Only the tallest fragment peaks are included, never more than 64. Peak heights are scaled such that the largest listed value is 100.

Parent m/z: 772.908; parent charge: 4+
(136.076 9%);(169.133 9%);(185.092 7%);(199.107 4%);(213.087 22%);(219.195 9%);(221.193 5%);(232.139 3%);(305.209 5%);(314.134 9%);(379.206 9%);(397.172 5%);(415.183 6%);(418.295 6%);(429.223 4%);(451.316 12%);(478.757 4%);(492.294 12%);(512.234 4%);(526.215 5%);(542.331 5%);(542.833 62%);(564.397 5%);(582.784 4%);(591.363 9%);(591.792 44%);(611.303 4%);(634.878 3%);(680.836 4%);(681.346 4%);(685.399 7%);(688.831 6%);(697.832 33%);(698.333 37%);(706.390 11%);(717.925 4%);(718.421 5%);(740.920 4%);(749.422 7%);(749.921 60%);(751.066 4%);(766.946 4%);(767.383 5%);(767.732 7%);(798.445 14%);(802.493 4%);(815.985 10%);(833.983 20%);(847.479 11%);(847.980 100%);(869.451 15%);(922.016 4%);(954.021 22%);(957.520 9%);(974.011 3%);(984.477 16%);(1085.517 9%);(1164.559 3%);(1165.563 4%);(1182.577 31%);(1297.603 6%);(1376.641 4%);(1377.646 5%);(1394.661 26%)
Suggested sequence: [+304.2054]-TM[+15.9949]VK[+304.2054]PSTEPVPDPTDYDVLFGR (almost certain)
Intensity explained: 78%
Cleavages seen: 16 of 21
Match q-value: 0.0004
Matched peaks:
(136.076 9%) = Imm-Y;(169.133 9%) = ?;(185.092 7%) = int. PS;(199.107 4%) = int. PT;(213.087 22%) = int. PD;(219.195 9%) = ?;(221.193 5%) = ?;(232.139 3%) = y2;(305.209 5%) = ?;(314.134 9%) = int. DPT;(379.206 9%) = y3;(397.172 5%) = ?;(415.183 6%) = int. PSTE;(418.295 6%) = ?;(429.223 4%) = ?;(451.316 12%) = ?;(478.757 4%) = ?;(492.294 12%) = y4;(512.234 4%) = int. PSTEP;(526.215 5%) = int. PDPTD;(542.331 5%) = ?;(542.833 62%) = b4(2+);(564.397 5%) = ?;(582.784 4%) = y10-H2O(2+);(591.363 9%) = y5;(591.792 44%) = y10(2+);(611.303 4%) = int. PSTEPV;(634.878 3%) = b6(2+);(680.836 4%) = ?;(681.346 4%) = ?;(685.399 7%) = b7(2+);(688.831 6%) = y12-H2O(2+);(697.832 33%) = y12(2+);(698.333 37%) = y12(2+) M+1;(706.390 11%) = y6;(717.925 4%) = ?;(718.421 5%) = ?;(740.920 4%) = b8-H2O(2+);(749.422 7%) = ?;(749.921 60%) = b8(2+);(751.066 4%) = ?;(766.946 4%) = ?;(767.383 5%) = ?;(767.732 7%) = ?;(798.445 14%) = b9(2+);(802.493 4%) = ?;(815.985 10%) = ?;(833.983 20%) = ?;(847.479 11%) = ?;(847.980 100%) = b10(2+);(869.451 15%) = y7;(922.016 4%) = ?;(954.021 22%) = b12(2+);(957.520 9%) = ?;(974.011 3%) = ?;(984.477 16%) = y8;(1085.517 9%) = y9;(1164.559 3%) = y10-H2O;(1165.563 4%) = y10-NH3;(1182.577 31%) = y10;(1297.603 6%) = y11;(1376.641 4%) = y12-H2O;(1377.646 5%) = y12-NH3;(1394.661 26%) = y12

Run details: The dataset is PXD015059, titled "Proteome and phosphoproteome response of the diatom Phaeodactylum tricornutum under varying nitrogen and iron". This one is from Phaeodactylum tricornutum. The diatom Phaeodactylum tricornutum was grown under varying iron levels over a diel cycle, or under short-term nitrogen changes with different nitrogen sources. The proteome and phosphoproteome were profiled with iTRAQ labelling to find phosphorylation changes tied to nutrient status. Enzymatic digestion was performed using trypsin. Acquisition instrument: LTQ Orbitrap Velos.